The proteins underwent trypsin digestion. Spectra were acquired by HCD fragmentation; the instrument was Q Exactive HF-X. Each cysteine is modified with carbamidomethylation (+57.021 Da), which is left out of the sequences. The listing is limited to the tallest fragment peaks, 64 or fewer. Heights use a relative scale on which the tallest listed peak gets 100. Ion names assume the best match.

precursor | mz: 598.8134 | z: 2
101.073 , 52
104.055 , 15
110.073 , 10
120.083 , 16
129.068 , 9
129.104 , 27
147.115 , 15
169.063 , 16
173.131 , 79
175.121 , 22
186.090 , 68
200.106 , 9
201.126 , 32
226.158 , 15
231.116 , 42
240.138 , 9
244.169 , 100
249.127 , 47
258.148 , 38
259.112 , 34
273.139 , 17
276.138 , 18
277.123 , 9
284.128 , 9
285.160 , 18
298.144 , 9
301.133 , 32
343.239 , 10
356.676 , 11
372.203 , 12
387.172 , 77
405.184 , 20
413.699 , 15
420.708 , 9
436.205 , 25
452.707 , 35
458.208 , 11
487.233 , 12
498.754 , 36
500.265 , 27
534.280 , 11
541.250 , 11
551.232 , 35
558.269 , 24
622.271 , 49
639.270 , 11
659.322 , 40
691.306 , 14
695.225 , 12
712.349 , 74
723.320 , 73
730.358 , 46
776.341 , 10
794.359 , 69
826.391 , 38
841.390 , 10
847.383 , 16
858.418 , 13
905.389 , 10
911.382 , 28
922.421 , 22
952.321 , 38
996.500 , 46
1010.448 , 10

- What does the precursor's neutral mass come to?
  It is 1195.612 Da, since (m/z − 1.00728) × 2 gives that value.

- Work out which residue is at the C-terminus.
  Arginine, symbol R.

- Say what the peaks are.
  y1 +R = 175.121, y4 +HST = 500.265, y6 +PD = 712.349, y6++ = 356.676, y7 +N = 826.391, y7++ = 413.699, y9 +GL = 996.500, y9++ = 498.754, b2 +TV = 201.126, b3 +G = 258.148, y7-NH3++ = 405.184, b3-H2O = 240.138, a2 = 173.131, internal GLN = 285.160, immonium H = 110.073

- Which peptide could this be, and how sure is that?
  TVGLNPDHSTR
Assignment confidence: firm, 99%
Likely also present: EFQATADNM(ox)R [z=2] - b2 = 277.123, y3 = 436.205, y4 = 551.232, y5 = 622.271, y6 = 723.320, y7 = 794.359, y8 = 922.421